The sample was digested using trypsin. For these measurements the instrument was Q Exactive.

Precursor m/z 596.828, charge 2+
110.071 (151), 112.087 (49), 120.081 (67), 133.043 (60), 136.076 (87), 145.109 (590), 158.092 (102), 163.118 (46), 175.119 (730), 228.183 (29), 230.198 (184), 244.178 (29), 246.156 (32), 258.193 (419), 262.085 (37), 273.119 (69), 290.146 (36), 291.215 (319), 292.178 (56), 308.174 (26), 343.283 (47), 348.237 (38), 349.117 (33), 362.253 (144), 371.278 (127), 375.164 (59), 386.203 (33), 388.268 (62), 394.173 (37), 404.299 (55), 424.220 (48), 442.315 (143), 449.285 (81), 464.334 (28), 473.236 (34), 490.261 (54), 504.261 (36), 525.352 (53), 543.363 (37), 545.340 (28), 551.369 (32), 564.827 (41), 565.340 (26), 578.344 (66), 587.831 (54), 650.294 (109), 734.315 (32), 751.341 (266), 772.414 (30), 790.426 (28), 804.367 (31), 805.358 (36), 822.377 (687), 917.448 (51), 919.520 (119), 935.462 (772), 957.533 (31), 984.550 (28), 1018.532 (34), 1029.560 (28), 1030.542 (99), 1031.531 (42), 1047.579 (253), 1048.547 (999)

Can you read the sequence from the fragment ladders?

Precursor m/z 596.828, charge 2+, neutral mass 1191.641 Da.

y ladder (C-terminus first), start = water + proton (19.018):
y1 175.119: +156.101 = R
y2 290.146: +115.027 = D
y4 490.261: +200.115 = perhaps L/I + S, or T + V (order unknown)
y5 650.294: +160.033 = C(+57.02)
y6 751.341: +101.047 = T
y7 822.377: +71.036 = A
y8 935.462: +113.085 = L/I
Taking the last y ion from MH+ leaves 257.19 = L/I with the terminal +144.10

From the N-terminus, the b series, with one proton (1.007) as its origin:
b1 258.193: +257.186 = L/I with the terminal +144.10
b2 371.278: +113.085 = L/I
b3 442.315: +71.037 = A
b4 543.363: +101.048 = T
b6 790.426: +247.063 = perhaps C(+57.02) + S (order unknown)
b8 1018.532: +228.106 = perhaps D + L/I, or E + V, or M + P (order unknown)
Last b -> MH+ - H2O (whole peptide): 156.11 = R

Joining the ladders at b 790.426 and y 490.261: 87.03 = S
Joining the ladders at b 790.426 and y 290.146: 113.08 = L/I

The matching sequence is [iTRAQ4plex]-LIATC[Carbamidomethyl]SLDR, which has a calculated mass of 1191.640 Da. The masses do not tell L from I, so that choice is not read from the ladders.

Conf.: secure, 99%
Peak assignments: 175.119 = y1; 290.146 = y2; 490.261 = y4; 650.294 = y5; 751.341 = y6; 822.377 = y7; 935.462 = y8; 258.193 = b1; 371.278 = b2; 442.315 = b3; 543.363 = b4; 790.426 = b6; 1018.532 = b8; 158.092 = y1-NH3; 273.119 = y2-NH3; 386.203 = y3-NH3; 473.236 = y4-NH3; 734.315 = y6-NH3; 804.367 = y7-H2O; 805.358 = y7-NH3; 917.448 = y8-H2O; 525.352 = b4-H2O; 772.414 = b6-H2O; 230.198 = a1; 343.283 = a2; 262.085 = int TC[Carbamidomethyl]; 349.117 = int TC[Carbamidomethyl]S; 112.087 = R-NH3 immonium; 133.043 = C(cam) immonium; 145.109 = tag ion